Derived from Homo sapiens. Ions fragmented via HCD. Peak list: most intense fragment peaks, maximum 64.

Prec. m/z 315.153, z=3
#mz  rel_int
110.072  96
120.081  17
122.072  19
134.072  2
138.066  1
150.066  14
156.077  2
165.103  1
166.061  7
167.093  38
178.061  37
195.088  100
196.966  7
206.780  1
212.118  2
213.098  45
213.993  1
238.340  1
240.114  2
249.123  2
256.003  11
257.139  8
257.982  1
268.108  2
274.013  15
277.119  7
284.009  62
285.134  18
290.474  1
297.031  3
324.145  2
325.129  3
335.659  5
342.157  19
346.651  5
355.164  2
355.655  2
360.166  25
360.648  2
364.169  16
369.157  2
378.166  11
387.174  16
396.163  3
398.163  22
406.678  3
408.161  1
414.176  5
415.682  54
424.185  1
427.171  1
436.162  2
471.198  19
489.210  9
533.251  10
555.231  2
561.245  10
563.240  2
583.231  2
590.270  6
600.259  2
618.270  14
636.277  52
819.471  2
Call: IGHFEFHG (very high)
Chemical formula: C45H58N12O11
From protein: Integral membrane protein GPR180 (GPR180, Q86V85)
Taxon: Homo sapiens
Precursor neutral mass: 942.437 Da
What each peak is:
y2 +HG	213.098
y3 +F	360.166
y4 +E	489.210
y5 +F	636.277
y6 2+ +H	387.174
y7 2+ +G	415.682
y2-H2O	195.088
y3-H2O	342.157
y4-H2O	471.198
y5-H2O	618.270
y6-H2O 2+	378.166
y7-H2O 2+	406.678
internal-FE-CO	249.123
internal-HF-CO	257.139
internal-FE	277.119
internal-HF	285.134
internal-HFE-H2O	396.163
internal-HFE	414.176
internal-FEF	424.185
internal-HFEF	561.245
immonium H	110.072
immonium F	120.081